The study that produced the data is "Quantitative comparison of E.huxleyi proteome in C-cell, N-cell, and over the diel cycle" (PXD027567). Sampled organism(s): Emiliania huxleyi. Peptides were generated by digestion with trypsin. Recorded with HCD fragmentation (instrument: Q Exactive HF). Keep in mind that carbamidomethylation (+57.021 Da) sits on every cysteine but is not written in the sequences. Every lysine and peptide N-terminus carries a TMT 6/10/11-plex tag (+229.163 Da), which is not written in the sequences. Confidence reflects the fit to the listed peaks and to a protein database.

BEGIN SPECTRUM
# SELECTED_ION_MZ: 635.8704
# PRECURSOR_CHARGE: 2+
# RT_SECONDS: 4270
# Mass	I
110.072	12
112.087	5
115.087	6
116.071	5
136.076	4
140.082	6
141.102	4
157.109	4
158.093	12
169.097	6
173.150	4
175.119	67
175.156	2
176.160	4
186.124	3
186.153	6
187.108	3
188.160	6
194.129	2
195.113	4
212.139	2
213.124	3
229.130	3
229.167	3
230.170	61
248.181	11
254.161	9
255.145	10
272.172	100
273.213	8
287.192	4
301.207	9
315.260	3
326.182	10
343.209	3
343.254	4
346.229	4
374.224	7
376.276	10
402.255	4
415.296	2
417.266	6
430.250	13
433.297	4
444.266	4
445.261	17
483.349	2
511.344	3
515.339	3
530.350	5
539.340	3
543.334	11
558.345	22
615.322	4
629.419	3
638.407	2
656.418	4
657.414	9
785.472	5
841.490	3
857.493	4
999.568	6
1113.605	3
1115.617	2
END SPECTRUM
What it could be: {"AELLGGSAPAR": "80%", "AELLGGSAAPR": "10%"}
Interpreted peaks (first sequence): 112.087 R-NH3 immonium; 157.109 y1-H2O; 158.093 y1-NH3; 175.119 y1; 229.130 y2-NH3; 230.170 cleaved tag; 273.213 a1; 301.207 b1; 326.182 y3-NH3; 343.209 y3; 402.255 a2; 430.250 b2; 515.339 a3; 543.334 b3; 615.322 y7; 638.407 b4-H2O; 656.418 b4; 841.490 y9; 857.493 b7
Likely interfering peptide: GSALVQVDPR (2+), giving 272.172 y2; 374.224 b2; 445.261 b3; 558.345 b4; 657.414 b5; 785.472 b6; 999.568 b8